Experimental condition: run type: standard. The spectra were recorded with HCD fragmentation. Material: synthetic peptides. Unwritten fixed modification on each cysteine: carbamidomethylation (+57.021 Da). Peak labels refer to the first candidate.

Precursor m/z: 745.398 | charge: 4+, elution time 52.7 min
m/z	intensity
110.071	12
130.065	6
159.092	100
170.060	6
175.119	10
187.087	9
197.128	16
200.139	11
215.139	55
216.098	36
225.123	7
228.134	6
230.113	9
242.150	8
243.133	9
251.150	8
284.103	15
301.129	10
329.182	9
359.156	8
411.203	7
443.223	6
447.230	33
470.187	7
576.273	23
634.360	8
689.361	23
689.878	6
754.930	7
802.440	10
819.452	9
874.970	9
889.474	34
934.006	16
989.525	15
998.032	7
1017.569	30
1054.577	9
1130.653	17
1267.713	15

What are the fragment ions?
mz,ion
175.119,y1
447.230,y4
576.273,y5
689.361,y6
802.440,y7
889.474,y8
1017.569,y9
1130.653,y10
1267.713,y11
634.360,y11(2+)
754.930,y13(2+)
819.452,y14(2+)
934.006,y16(2+)
998.032,y17(2+)
1054.577,y18(2+)
243.133,b2
689.878,y12-17(2+)
874.970,y15-17(2+)
989.525,y17-17(2+)
225.123,b2-18
411.203,b3-18
215.139,a2
200.139,internal NL-28
216.098,internal NT
228.134,internal NL
230.113,internal QT
242.150,internal LQ
251.150,internal HL
301.129,internal WN
329.182,internal TNL
359.156,internal TQE
443.223,internal NTNL
110.071,imm(H)
159.092,imm(W)

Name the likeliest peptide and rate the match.
ELWNTNLLQTQELQHLKSLLEGSQR (very high)

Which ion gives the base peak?
The m/z 159.092 peak is imm(W), meaning the immonium ion of tryptophan.